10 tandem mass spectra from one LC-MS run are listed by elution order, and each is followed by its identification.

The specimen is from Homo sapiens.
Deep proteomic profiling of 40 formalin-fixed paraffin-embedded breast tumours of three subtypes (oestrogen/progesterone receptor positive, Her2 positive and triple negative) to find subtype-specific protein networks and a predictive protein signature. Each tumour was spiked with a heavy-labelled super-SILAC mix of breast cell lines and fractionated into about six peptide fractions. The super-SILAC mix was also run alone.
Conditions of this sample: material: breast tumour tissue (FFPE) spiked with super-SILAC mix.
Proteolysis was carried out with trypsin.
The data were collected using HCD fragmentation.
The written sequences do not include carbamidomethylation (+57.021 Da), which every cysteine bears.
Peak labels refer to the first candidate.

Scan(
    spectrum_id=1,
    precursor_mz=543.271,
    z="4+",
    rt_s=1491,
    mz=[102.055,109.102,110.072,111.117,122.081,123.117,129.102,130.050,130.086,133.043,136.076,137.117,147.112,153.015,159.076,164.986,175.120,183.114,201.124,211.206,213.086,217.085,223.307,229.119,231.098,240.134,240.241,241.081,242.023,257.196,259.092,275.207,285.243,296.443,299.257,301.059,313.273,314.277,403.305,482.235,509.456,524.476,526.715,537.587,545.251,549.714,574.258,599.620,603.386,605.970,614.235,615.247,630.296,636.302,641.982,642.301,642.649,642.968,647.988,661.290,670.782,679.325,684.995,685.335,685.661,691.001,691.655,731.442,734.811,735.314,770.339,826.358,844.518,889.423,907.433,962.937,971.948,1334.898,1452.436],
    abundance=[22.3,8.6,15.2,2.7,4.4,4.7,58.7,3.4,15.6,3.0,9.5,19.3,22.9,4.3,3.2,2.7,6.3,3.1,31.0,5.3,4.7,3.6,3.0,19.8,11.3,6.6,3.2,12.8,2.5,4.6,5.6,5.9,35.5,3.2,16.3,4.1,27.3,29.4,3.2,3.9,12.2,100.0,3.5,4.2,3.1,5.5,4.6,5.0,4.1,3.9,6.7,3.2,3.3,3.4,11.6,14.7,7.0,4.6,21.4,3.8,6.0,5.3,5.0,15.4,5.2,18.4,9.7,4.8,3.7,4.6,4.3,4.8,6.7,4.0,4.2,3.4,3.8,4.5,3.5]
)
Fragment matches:
147.112 y1 +K
275.207 y2 +K
403.305 y3 +K
603.386 y5 +AE
731.442 y6 +Q
844.518 y7 +L
647.988 y15^3
691.001 y16^3 +E
229.119 b2 +VE
129.102 y1-H2O
130.086 y1-NH3
257.196 y2-H2O
201.124 a2
102.055 immonium E
110.072 immonium H
133.043 immonium C(cam)
Best match: VEEEEERCQHLQAEKKK
Confidence: 0.99
Bonds covered: 8 of 16
Source protein: Myosin-9 (MYH9, P35579)
Protein's organism: Homo sapiens
Residues the ladder does not order: E3-H10, A13-E14

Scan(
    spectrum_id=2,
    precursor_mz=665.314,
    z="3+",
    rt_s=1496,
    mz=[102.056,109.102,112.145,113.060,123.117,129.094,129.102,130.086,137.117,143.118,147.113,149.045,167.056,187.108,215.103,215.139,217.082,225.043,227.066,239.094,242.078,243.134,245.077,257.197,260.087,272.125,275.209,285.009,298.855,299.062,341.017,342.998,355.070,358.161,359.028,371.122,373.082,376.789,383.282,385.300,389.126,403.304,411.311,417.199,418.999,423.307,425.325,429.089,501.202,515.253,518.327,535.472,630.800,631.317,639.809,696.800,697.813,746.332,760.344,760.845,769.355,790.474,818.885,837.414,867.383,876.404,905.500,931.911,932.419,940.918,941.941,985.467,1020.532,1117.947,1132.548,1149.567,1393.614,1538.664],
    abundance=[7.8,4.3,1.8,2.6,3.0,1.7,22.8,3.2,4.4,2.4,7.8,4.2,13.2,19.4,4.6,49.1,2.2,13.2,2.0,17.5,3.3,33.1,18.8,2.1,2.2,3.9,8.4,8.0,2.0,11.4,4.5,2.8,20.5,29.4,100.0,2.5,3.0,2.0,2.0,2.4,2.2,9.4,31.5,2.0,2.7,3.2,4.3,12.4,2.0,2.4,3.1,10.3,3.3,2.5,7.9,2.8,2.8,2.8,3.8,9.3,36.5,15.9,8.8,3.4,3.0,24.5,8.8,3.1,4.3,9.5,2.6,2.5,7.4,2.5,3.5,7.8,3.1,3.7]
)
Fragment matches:
147.113 y1 +K
275.209 y2 +K
403.304 y3 +K
518.327 y4 +D
790.474 y7 +SGK
905.500 y8 +D
1020.532 y9 +D
1149.567 y10 +E
639.809 y11^2 +E
769.355 y14^2 +GSD
818.885 y15^2 +V
876.404 y16^2 +D
940.918 y17^2 +E
243.134 b2 +IE
358.161 b3 +D
129.102 y1-H2O
130.086 y1-NH3
257.197 y2-H2O
1132.548 y10-NH3
630.800 y11-H2O^2
760.344 y14-H2O^2
760.845 y14-NH3^2
867.383 y16-H2O^2
931.911 y17-H2O^2
932.419 y17-NH3^2
215.139 a2
187.108 int. DV-CO
215.103 int. DV
217.082 int. ED-CO
227.066 int. ED-H2O
242.078 int. GSD-H2O
245.077 int. ED
260.087 int. GSD
272.125 int. DVG
102.056 immonium E
Best match: IEDVGSDEEDDSGKDKKK
Confidence: 0.99
Bonds covered: 13 of 17
Residues the ladder does not order: G5-D7, S12-K14

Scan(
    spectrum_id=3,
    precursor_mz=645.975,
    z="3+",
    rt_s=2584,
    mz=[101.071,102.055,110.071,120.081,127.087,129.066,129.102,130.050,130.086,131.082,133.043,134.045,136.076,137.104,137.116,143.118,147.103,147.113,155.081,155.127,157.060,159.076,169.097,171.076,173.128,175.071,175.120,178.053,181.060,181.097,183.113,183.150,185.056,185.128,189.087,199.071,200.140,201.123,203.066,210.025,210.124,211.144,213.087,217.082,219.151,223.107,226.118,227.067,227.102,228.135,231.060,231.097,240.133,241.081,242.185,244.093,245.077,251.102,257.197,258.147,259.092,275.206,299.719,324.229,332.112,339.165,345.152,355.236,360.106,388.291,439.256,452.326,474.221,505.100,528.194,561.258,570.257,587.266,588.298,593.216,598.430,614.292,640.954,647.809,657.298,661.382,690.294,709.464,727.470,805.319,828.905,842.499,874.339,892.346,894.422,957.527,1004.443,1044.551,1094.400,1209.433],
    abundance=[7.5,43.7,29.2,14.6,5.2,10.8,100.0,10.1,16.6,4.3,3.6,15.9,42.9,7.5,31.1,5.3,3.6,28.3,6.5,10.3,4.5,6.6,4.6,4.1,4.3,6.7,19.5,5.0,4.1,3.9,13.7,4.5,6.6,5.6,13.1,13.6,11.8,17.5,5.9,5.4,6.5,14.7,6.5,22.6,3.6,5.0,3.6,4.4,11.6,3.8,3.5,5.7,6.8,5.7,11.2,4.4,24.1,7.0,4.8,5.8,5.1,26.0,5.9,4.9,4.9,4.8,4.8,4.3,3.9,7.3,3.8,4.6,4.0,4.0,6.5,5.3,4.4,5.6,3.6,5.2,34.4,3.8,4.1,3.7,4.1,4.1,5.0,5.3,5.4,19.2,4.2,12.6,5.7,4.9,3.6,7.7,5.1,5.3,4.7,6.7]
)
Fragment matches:
147.113 y1 +K
275.206 y2 +K
388.291 y3 +I
598.430 y5 +PL
299.719 y5^2
727.470 y6 +E
842.499 y7 +D
957.527 y8 +D
1044.551 y9 +S
258.147 b2 +KE
474.221 b4 +SE
561.258 b5 +S
690.294 b6 +E
805.319 b7 +D
892.346 b8 +S
1094.400 b10 +SD
1209.433 b11 +D
129.102 y1-H2O
130.086 y1-NH3
257.197 y2-H2O
709.464 y6-H2O
355.236 y6-H2O^2
240.133 b2-H2O
874.339 b8-H2O
324.229 int. PLI
360.106 int. DDE
452.326 int. PLIK
102.055 immonium E
Best match: KESESEDSSDDEPLIKK
Confidence: 0.99
Bonds covered: 13 of 16
Source protein: Protein DEK (DEK, P35659)
Protein's organism: Homo sapiens
Residues the ladder does not order: K1-E2, S3-E4, P13-L14

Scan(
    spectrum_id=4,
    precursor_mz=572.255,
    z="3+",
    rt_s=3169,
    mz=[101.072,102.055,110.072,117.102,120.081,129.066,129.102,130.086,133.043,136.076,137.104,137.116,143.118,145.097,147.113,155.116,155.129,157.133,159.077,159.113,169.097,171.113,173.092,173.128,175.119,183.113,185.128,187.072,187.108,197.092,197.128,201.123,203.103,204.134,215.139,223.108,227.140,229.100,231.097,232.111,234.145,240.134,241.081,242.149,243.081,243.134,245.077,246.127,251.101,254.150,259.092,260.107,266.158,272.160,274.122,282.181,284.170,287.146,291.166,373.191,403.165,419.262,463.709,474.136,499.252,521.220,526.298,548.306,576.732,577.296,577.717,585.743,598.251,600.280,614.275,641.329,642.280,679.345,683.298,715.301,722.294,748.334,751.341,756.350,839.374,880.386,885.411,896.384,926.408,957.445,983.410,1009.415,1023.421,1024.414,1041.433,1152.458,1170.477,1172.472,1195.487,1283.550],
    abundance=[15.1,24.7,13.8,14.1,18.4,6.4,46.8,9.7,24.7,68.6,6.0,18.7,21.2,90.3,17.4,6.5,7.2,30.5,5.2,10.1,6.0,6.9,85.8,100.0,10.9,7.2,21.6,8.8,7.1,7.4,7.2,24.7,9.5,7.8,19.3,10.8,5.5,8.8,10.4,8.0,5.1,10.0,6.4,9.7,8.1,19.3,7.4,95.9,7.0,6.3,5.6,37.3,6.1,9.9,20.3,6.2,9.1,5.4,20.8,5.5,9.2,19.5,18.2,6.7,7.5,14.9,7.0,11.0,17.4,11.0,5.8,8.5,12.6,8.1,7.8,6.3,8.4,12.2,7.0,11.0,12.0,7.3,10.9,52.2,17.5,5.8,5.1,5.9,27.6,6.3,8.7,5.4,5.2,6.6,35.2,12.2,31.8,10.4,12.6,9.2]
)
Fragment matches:
147.113 y1 +K
234.145 y2 +S
291.166 y3 +G
419.262 y4 +K
548.306 y5 +E
679.345 y6 +M
839.374 y7 +C
926.408 y8 +S
463.709 y8^2
1041.433 y9 +N[Deamidated]
521.220 y9^2
1170.477 y10 +E
585.743 y10^2
1283.550 y11 +I
642.280 y11^2
722.294 y12^2 +C
173.092 b2 +TA
272.160 b3 +V
129.102 y1-H2O
130.086 y1-NH3
1023.421 y9-H2O
1024.414 y9-NH3
1152.458 y10-H2O
576.732 y10-H2O^2
254.150 b3-H2O
145.097 a2
373.191 int. VCI
403.165 int. CIE
102.055 immonium E
133.043 immonium C(cam)
Best match: TAVCIEN[Deamidated]SCMEKGSK
Confidence: 0.99
Bonds covered: 13 of 14
Source protein: Periostin (POSTN, Q15063)
Protein's organism: Homo sapiens
Residues the ladder does not order: T1-A2

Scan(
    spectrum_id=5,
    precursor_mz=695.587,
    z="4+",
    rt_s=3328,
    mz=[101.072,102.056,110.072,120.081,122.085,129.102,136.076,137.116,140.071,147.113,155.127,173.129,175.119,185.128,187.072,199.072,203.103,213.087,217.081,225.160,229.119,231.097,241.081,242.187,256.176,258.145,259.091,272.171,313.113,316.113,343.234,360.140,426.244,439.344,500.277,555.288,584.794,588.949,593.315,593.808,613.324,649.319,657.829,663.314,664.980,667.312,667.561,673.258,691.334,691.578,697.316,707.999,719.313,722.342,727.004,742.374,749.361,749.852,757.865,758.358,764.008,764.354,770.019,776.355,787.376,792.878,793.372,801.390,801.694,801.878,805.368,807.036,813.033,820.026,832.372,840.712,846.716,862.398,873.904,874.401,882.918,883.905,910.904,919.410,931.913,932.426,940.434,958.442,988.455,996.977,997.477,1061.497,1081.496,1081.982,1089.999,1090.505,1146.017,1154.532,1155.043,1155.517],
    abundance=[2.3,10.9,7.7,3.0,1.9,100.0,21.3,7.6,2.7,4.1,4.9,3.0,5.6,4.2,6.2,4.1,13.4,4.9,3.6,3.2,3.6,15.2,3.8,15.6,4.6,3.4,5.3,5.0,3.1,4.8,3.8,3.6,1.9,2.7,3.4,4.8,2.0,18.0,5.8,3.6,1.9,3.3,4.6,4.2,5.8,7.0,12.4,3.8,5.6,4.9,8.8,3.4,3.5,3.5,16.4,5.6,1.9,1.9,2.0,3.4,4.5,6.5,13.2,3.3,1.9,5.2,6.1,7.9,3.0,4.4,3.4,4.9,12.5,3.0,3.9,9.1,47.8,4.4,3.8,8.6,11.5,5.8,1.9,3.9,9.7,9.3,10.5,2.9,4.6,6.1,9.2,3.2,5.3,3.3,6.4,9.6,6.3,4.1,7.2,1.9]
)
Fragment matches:
175.119 y1 +R
272.171 y2 +P
500.277 y8^2
593.315 y10^2 +GE
657.829 y11^2 +E
722.342 y12^2 +E
757.865 y13^2 +A
801.390 y14^2 +S
882.918 y15^2 +Y
588.949 y15^3
940.434 y16^2 +D
996.977 y17^2 +I
664.980 y17^3
1061.497 y18^2 +E
707.999 y18^3
1089.999 y19^2 +G
727.004 y19^3
1154.532 y20^2 +E
770.019 y20^3
813.033 y21^3 +E
846.716 y22^3 +T
667.312 y23^4 +K
242.187 b2 +LK
343.234 b3 +T
787.376 b7
426.244 y4-H2O
555.288 y5-H2O
584.794 y10-NH3^2
649.319 y11-NH3^2
749.361 y13-NH3^2
792.878 y14-NH3^2
873.904 y15-H2O^2
874.401 y15-NH3^2
931.913 y16-NH3^2
988.455 y17-NH3^2
1081.496 y19-NH3^2
1146.017 y20-NH3^2
225.160 b2-NH3
997.477 b9-H2O
691.334 prec-NH3^4
187.072 int. EG
203.103 int. TE-CO
213.087 int. TE-H2O
229.119 int. ID
231.097 int. TE
241.081 int. EE-H2O
259.091 int. EE
316.113 int. EEG
360.140 int. TEE
102.056 immonium E
136.076 immonium Y
667.561 y23^4 isotope
1090.505 y19^2 isotope
1155.043 y20^2 isotope
Best match: LKTEEGEIDYSAEEGENRREATPR
Confidence: 0.99
Bonds covered: 17 of 23
Source protein: Heterogeneous nuclear ribonucleoprotein L-like (HNRNPLL, Q8WVV9)
Protein's organism: Homo sapiens
Residues the ladder does not order: G15-E16, N17-T22

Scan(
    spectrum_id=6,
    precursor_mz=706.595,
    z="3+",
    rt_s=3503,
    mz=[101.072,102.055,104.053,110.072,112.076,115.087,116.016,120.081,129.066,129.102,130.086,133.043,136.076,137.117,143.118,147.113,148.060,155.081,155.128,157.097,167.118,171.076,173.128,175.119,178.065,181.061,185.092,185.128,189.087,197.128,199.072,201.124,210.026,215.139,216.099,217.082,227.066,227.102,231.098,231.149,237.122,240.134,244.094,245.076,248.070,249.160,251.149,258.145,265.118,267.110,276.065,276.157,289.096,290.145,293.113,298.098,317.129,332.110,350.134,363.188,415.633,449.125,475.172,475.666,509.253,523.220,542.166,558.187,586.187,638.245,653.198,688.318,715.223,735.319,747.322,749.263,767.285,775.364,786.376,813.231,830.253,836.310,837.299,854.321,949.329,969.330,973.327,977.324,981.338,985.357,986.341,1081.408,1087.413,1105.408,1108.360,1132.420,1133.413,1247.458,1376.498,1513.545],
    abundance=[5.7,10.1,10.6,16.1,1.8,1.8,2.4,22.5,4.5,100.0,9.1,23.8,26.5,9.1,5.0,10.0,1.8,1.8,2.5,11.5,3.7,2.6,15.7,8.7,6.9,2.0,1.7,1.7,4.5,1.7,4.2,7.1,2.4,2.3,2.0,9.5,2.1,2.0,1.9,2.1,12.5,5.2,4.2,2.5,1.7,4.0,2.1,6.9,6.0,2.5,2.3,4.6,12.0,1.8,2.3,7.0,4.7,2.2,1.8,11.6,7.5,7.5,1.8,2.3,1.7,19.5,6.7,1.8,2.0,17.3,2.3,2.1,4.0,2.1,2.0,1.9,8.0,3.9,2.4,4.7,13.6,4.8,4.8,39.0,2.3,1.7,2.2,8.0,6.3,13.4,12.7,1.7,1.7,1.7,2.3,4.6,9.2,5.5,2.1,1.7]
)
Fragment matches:
147.113 y1 +K
276.157 y2 +E
363.188 y3 +S
523.220 y4 +C
638.245 y5 +D
767.285 y6 +E
854.321 y7 +S
985.357 y8 +M
1132.420 y9 +F
1247.458 y10 +D
1376.498 y11 +E
1513.545 y12 +H
837.299 y13^2 +C
981.338 y15^2 +CQ
157.097 b2 +GV
317.129 b3 +C
986.341 b8
1133.413 b9 +F
130.086 y1-NH3
258.145 y2-H2O
836.310 y7-H2O
969.330 b8-NH3
977.324 b16-H2O^2
129.102 a2
189.087 int. SE-CO
199.072 int. SE-H2O
217.082 int. SE
227.066 int. ED-H2O
245.076 int. ED
248.070 int. CS
267.110 int. HE
276.065 int. DC
289.096 int. CQ
298.098 int. CH
332.110 int. SED
449.125 int. CQC
542.166 int. CHED
586.187 int. CQCH
101.072 immonium Q
102.055 immonium E
104.053 immonium M
110.072 immonium H
120.081 immonium F
133.043 immonium C(cam)
Best match: GVCQCHEDFMSEDCSEK
Confidence: 0.99
Bonds covered: 15 of 16
Source protein: Tenascin-N (TNN, Q9UQP3)
Protein's organism: Homo sapiens
Residues the ladder does not order: G1-V2

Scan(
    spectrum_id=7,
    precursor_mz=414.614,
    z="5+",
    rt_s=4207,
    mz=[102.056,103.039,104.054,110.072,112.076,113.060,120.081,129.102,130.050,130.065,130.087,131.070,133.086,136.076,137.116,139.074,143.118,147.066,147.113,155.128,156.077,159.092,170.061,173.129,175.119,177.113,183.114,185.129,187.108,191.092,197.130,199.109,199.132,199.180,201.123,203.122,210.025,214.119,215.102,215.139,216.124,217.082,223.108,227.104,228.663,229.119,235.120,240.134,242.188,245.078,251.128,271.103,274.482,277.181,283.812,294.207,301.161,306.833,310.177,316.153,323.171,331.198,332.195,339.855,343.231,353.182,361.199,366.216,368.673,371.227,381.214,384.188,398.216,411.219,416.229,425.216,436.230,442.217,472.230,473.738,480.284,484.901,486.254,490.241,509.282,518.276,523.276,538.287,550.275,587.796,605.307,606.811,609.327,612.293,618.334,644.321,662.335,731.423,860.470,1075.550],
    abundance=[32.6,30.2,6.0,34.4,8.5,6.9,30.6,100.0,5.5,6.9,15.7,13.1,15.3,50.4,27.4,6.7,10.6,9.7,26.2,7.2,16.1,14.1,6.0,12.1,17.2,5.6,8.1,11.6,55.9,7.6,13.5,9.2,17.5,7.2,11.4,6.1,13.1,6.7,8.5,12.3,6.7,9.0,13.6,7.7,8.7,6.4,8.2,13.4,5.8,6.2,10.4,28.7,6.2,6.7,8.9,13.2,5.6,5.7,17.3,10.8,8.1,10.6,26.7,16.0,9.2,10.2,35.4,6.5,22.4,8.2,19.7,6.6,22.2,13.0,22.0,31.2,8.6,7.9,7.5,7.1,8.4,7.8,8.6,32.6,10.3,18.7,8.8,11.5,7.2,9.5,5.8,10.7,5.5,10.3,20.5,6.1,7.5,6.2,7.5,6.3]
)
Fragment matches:
175.119 y1 +R
361.199 y2 +W
490.241 y3 +E
618.334 y4 +K
731.423 y5 +L
366.216 y5^2
860.470 y6 +E
1075.550 y8 +SQ
538.287 y8^2
606.811 y9^2 +H
242.188 b2 +LK
371.227 b3 +E
472.230 y3-H2O
301.161 y4-NH3^2
486.254 y7-NH3^2
662.335 y10-H2O^2
177.113 b3-H2O^2
343.231 a3
102.056 immonium E
110.072 immonium H
159.092 immonium W
Best match: LKELDEEHSQELKEWR
Confidence: 0.99
Bonds covered: 10 of 15
Source protein: STE20-like serine/threonine-protein kinase (SLK, Q9H2G2)
Protein's organism: Homo sapiens
Residues the ladder does not order: L1-K2, L4-E7, S9-Q10

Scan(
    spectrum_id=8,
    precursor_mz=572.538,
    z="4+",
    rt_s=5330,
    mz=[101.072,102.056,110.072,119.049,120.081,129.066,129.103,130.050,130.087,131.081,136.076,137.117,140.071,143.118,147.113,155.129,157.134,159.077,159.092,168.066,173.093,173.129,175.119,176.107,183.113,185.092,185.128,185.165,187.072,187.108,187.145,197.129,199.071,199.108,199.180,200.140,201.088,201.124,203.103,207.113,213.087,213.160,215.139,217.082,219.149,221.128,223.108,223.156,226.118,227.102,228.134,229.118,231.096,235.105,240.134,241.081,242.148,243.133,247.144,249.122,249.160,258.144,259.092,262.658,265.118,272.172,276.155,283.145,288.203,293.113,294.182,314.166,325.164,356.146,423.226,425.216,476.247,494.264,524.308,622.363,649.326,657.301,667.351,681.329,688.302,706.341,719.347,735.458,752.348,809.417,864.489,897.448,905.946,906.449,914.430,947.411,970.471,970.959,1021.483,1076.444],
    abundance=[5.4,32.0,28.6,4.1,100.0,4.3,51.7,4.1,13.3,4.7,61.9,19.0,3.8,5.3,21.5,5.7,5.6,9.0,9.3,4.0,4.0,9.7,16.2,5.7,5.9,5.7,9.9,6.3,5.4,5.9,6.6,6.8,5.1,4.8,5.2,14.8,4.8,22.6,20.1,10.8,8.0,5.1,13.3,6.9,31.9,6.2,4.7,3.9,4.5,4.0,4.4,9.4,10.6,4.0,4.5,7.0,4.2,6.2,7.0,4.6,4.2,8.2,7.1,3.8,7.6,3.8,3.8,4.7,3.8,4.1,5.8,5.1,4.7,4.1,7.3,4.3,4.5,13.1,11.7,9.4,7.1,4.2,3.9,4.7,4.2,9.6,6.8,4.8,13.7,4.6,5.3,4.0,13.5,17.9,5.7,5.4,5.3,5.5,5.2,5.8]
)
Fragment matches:
147.113 y1 +K
276.155 y2 +E
423.226 y3 +F
494.264 y4 +A
622.363 y5 +K
735.458 y6 +I
864.489 y7 +E
905.946 y16^2
970.471 y17^2 +E
247.144 b2 +VF
897.448 b16^2
129.103 y1-H2O
130.087 y1-NH3
258.144 y2-H2O
476.247 y4-H2O
947.411 b8-NH3
219.149 a2
102.056 immonium E
120.081 immonium F
906.449 y16^2 isotope
Best match: VFTESEDRTASAEEIKAFEK
Confidence: 0.90
Bonds covered: 10 of 19
Source protein: Phospholipase A-2-activating protein (PLAA, Q9Y263)
Protein's organism: Homo sapiens
Residues the ladder does not order: V1-F2, S5-E13

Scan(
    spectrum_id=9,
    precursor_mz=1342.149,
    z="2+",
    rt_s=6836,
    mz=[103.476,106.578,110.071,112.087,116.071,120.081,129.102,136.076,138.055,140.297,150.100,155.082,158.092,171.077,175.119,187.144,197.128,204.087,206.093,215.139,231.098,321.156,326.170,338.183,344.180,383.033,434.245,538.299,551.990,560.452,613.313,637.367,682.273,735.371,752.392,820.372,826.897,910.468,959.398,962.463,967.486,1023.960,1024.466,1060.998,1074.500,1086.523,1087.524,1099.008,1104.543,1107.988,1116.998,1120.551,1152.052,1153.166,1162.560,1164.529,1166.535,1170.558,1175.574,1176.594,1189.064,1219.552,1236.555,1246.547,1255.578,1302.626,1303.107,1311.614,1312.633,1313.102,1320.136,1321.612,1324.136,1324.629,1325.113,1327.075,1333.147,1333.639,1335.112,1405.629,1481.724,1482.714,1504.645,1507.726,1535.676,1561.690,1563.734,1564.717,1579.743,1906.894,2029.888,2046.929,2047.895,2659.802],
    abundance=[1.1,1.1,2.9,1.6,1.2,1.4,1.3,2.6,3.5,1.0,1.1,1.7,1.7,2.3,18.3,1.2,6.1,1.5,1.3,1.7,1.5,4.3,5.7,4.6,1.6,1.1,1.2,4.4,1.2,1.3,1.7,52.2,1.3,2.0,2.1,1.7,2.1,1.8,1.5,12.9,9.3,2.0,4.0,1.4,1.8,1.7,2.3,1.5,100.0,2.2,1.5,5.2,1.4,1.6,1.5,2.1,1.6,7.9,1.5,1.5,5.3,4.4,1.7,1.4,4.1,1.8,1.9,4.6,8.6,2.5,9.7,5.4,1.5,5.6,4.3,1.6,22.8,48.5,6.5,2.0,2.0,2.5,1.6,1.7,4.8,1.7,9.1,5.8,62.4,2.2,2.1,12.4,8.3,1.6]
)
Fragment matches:
175.119 y1 +R
338.183 y2 +Y
538.299 y4 +SL
637.367 y5 +V
752.392 y6 +D
910.468 y8 +AS
967.486 y9 +G
1104.543 y10 +H
1219.552 y11 +D
1405.629 y12 +W
1563.734 y14 +GT
962.463 y17^2 +GFR
1170.558 y21^2
215.139 b2 +IT
344.180 b3 +E
1120.551 b10
1579.743 b14
2046.929 b19
1023.960 b19^2
1116.998 b21^2 +VS
158.092 y1-NH3
321.156 y2-NH3
434.245 y3-NH3
735.371 y6-NH3
1086.523 y10-H2O
1087.524 y10-NH3
1906.894 y17-NH3
197.128 b2-H2O
326.170 b3-H2O
613.313 b6-H2O
2029.888 b19-NH3
1107.988 b21-H2O^2
1164.529 b22-H2O^2
187.144 a2
1333.147 prec-H2O^2
1333.639 prec-NH3^2
231.098 int. TE
110.071 immonium H
112.087 immonium R-NH3
120.081 immonium F
136.076 immonium Y
1024.466 b19^2 isotope
Best match: ITEVTSEGFRGTWDHGASDVSLYR
Confidence: 0.99
Bonds covered: 15 of 23
Source protein: Collagen alpha-1(XII) chain (COL12A1, Q99715)
Protein's organism: Homo sapiens
Residues the ladder does not order: I1-T2, V4-E7, G8-R10, G11-T12, A17-S18

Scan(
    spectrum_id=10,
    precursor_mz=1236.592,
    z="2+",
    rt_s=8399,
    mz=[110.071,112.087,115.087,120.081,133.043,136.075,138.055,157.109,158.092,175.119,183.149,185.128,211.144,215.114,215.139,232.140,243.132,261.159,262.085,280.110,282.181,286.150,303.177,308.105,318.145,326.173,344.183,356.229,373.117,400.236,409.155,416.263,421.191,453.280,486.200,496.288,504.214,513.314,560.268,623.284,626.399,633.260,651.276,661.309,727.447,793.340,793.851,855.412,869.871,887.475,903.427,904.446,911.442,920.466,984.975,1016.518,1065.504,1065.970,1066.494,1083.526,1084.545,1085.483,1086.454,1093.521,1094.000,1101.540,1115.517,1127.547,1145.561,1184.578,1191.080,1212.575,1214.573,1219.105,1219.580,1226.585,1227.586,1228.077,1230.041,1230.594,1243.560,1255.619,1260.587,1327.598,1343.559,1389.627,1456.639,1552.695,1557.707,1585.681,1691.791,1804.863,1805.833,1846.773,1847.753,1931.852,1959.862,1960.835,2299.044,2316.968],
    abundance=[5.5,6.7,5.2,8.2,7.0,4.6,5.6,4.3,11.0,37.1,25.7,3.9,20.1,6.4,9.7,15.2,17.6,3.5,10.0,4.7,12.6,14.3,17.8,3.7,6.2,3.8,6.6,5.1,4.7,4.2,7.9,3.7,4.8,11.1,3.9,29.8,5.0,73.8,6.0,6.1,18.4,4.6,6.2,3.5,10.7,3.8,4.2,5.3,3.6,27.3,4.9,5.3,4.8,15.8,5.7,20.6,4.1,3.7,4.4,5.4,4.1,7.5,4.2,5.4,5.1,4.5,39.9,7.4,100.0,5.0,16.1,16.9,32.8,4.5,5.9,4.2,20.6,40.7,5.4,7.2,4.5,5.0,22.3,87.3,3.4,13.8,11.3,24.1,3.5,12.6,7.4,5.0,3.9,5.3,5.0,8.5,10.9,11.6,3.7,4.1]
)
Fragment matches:
175.119 y1 +R
232.140 y2 +G
303.177 y3 +A
416.263 y4 +I
513.314 y5 +P
626.399 y6 +L
727.447 y7 +T
887.475 y8 +C
1016.518 y9 +E
1145.561 y10 +E
1260.587 y11 +D
1389.627 y12 +E
1552.695 y13 +Y
911.442 y15^2 +LR
984.975 y16^2 +F
1115.517 y18^2 +TC
243.132 b2 +LE
344.183 b3 +T
504.214 b4 +C
651.276 b5 +F
920.466 b7 +LR
1083.526 b8 +Y
1212.575 b9 +E
1327.598 b10 +D
1456.639 b11 +E
1585.681 b12 +E
793.340 b12^2
1846.773 b14 +CT
1959.862 b15 +L
157.109 y1-H2O
158.092 y1-NH3
215.114 y2-NH3
286.150 y3-NH3
496.288 y5-NH3
1127.547 y10-H2O
1243.560 y11-NH3
1804.863 y15-NH3
326.173 b3-H2O
486.200 b4-H2O
1066.494 b8-NH3
215.139 a2
623.284 a5
1184.578 a9
1931.852 a15
1228.077 prec-NH3^2
183.149 int. LP-CO
185.128 int. IA
211.144 int. LP
261.159 int. FL
262.085 int. TC
280.110 int. CF-CO
282.181 int. PIA
308.105 int. CF
409.155 int. TCF
421.191 int. CFL
112.087 immonium R-NH3
120.081 immonium F
133.043 immonium C(cam)
136.075 immonium Y
Best match: LETCFLRYEDEECTLPIAGR
Confidence: 0.99
Bonds covered: 17 of 19
Source protein: Fibrillin-1 (FBN1, P35555)
Protein's organism: Homo sapiens
Residues the ladder does not order: L1-E2, L6-R7